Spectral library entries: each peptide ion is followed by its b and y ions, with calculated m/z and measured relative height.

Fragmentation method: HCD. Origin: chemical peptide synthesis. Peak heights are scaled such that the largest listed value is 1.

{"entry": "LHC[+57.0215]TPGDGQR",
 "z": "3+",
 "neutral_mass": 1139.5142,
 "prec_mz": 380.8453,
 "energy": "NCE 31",
 "peak_list": {"175.1190": [0.27, "y1"], "180.6031": [0.02, "y3²⁺"], "206.0941": [0.01, "b3²⁺"], "251.1503": [0.54, "b2"], "256.6179": [0.03, "b4²⁺"], "266.6273": [0.06, "y5²⁺"], "303.1775": [0.12, "y2"], "305.1443": [0.04, "b5²⁺"], "315.1537": [0.44, "y6²⁺"], "360.1990": [0.98, "y3"], "365.6776": [0.01, "y7²⁺"], "411.1809": [0.23, "b3"], "475.2259": [0.83, "y4"], "483.7085": [0.01, "b9²⁺"], "512.2286": [0.42, "b4"], "532.2474": [1.00, "y5"], "629.3002": [0.20, "y6"], "666.3028": [0.06, "b6"]}}

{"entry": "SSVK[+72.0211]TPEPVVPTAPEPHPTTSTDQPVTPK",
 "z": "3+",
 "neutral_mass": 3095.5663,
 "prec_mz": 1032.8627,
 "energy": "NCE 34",
 "peak_list": {"175.0713": [0.23, "b2"], "244.1656": [0.77, "y2"], "345.2133": [0.56, "y3"], "474.2558": [0.55, "b4"], "541.3344": [0.29, "y5"], "575.3035": [0.32, "b5"], "885.4677": [0.37, "y8"], "1000.9998": [1.00, "y19²⁺"], "1050.5341": [0.37, "y20²⁺"], "1148.5946": [0.52, "y22²⁺"], "1271.6478": [0.65, "y12"]}}

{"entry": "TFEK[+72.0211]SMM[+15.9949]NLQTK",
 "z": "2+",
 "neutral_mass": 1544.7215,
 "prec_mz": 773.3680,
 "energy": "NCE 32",
 "peak_list": {"147.1128": [0.68, "y1"], "248.1605": [0.48, "y2"], "249.1234": [1.00, "b2"], "376.2191": [0.18, "y3"], "378.1660": [0.29, "b3"], "484.7306": [0.05, "y8²⁺"], "489.3031": [0.25, "y4"], "578.2820": [0.07, "b4"], "584.7887": [0.04, "y9²⁺"], "603.3461": [0.22, "y5"], "649.3099": [0.21, "y10²⁺"], "700.3152": [0.12, "b11²⁺"], "750.3815": [0.29, "y6"], "881.4219": [0.30, "y7"], "968.4540": [0.67, "y8"], "1168.5701": [0.41, "y9"], "1170.5170": [0.13, "b9"], "1297.6127": [0.14, "y10"]}}

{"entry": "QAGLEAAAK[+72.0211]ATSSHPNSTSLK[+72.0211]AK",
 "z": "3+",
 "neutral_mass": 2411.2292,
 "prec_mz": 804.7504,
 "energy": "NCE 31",
 "peak_list": {"147.1128": [0.33, "y1"], "200.1030": [0.73, "b2"], "209.6366": [0.01, "y3²⁺"], "218.1499": [0.63, "y2"], "257.1244": [0.52, "b3"], "370.2085": [0.13, "b4"], "418.2660": [0.35, "y3"], "492.2614": [0.04, "b10²⁺"], "499.2511": [0.18, "b5"], "531.3501": [0.06, "y4"], "577.8118": [0.10, "y10²⁺"], "621.3279": [0.18, "y11²⁺"], "629.8173": [0.41, "b13²⁺"], "664.8439": [0.09, "y12²⁺"], "698.3468": [0.10, "b14²⁺"], "715.3677": [0.47, "y13²⁺"], "719.4298": [0.01, "y6"], "746.8732": [0.38, "b15²⁺"], "750.8863": [0.55, "y14²⁺"], "806.4618": [0.02, "y7"], "850.9443": [0.27, "y15²⁺"], "886.4629": [0.74, "y16²⁺"], "920.5048": [0.05, "y8"], "921.9814": [0.67, "y17²⁺"], "957.5000": [1.00, "y18²⁺"], "997.9926": [0.01, "b20²⁺"], "1022.0213": [0.61, "y19²⁺"], "1078.5634": [0.03, "y20²⁺"], "1098.0505": [0.03, "b21²⁺"], "1107.0741": [0.32, "y21²⁺"], "1133.5691": [0.02, "b22²⁺"], "1142.5927": [0.01, "y22²⁺"], "1154.6165": [0.21, "y10"], "1241.6484": [0.16, "y11"], "1429.7281": [0.16, "y13"], "1500.7653": [0.02, "y14"], "1700.8813": [0.02, "y15"]}}

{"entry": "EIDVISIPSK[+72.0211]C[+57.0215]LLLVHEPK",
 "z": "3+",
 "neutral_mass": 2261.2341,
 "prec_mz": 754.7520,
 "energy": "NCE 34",
 "peak_list": {"147.1128": [0.35, "y1"], "187.1077": [0.54, "y3²⁺"], "243.1339": [0.44, "b2"], "244.1656": [1.00, "y2"], "358.1609": [0.60, "b3"], "373.2082": [0.17, "y3"], "457.2293": [0.37, "b4"], "510.2671": [0.56, "y4"], "609.3355": [0.45, "y5"], "657.8341": [0.16, "b11²⁺"], "722.4196": [0.46, "y6"], "835.5036": [0.26, "y7"], "948.5877": [0.25, "y8"]}}

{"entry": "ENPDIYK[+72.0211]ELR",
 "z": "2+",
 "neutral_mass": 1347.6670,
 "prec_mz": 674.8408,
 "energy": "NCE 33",
 "peak_list": {"175.1190": [0.15, "y1"], "244.0928": [0.16, "b2"], "288.2030": [0.21, "y2"], "341.1456": [0.01, "b3"], "390.7162": [0.02, "y5²⁺"], "417.2456": [0.15, "y3"], "456.1725": [0.02, "b4"], "553.2980": [0.47, "y8²⁺"], "569.2566": [0.01, "b5"], "617.3617": [0.35, "y4"], "780.4250": [1.00, "y5"], "893.5091": [0.51, "y6"], "1008.5360": [0.48, "y7"], "1105.5887": [0.87, "y8"]}}